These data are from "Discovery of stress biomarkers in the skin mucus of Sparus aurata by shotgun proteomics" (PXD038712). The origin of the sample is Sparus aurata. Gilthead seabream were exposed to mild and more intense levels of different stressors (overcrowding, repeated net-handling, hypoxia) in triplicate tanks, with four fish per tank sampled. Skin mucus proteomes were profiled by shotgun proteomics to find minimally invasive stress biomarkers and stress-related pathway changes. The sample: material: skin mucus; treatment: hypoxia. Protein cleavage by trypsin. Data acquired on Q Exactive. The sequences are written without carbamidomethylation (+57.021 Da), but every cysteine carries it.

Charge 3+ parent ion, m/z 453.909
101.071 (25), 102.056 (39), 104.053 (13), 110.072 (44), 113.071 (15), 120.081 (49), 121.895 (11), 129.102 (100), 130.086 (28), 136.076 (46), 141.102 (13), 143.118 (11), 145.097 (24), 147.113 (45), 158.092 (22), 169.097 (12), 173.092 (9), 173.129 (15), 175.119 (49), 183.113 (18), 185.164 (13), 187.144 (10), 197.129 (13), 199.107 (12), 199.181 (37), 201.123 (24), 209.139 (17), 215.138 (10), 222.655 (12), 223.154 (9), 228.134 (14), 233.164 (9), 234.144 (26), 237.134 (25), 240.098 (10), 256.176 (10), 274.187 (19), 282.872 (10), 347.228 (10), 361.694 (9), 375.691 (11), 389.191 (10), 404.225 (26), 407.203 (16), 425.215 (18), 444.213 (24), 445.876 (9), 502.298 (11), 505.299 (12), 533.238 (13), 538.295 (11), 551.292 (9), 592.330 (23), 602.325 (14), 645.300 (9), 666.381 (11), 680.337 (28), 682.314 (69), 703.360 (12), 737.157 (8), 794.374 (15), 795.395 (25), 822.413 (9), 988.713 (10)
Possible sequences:
#1 HVSTLTESSALSK (99%)
Modified residues: none | Chemical formula: C57H98N16O22 | Monoisotopic mass: 1358.7042 Da | Cleavages seen: 8 of 12 | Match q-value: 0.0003 | From protein: E3 UFM1-protein ligase 1 (UFL1, A0A671U920) | Observed mass: 1358.705 Da | Order not fixed by the main ion series: H1-V2, S3-T4, T6-E7, S9-A10
Interpreted peaks:
101.071 25 n/a
102.056 39 imm E
104.053 13 n/a
110.072 44 imm H
113.071 15 n/a
120.081 49 n/a
121.895 11 n/a
129.102 100 y1-H2O
130.086 28 y1-NH3
136.076 46 n/a
141.102 13 n/a
143.118 11 n/a
145.097 24 n/a
147.113 45 y1
158.092 22 n/a
169.097 12 n/a
173.092 9 n/a
173.129 15 n/a
175.119 49 n/a
183.113 18 n/a
185.164 13 n/a
187.144 10 n/a
197.129 13 n/a
199.107 12 n/a
199.181 37 n/a
201.123 24 y4-NH3 2+
209.139 17 a2
215.138 10 n/a
222.655 12 n/a
223.154 9 n/a
228.134 14 n/a
233.164 9 n/a
234.144 26 y2
237.134 25 b2
240.098 10 n/a
256.176 10 n/a
274.187 19 n/a
282.872 10 n/a
347.228 10 y3
361.694 9 n/a
375.691 11 b7-H2O 2+
389.191 10 n/a
404.225 26 n/a
407.203 16 b4-H2O
425.215 18 b4
444.213 24 n/a
445.876 9 n/a
502.298 11 n/a
505.299 12 y5
533.238 13 n/a
538.295 11 b5
551.292 9 n/a
592.330 23 y6
602.325 14 n/a
645.300 9 n/a
666.381 11 n/a
680.337 28 n/a
682.314 69 n/a
703.360 12 y7-H2O
737.157 8 n/a
794.374 15 n/a
795.395 25 n/a
822.413 9 y8
988.713 10 n/a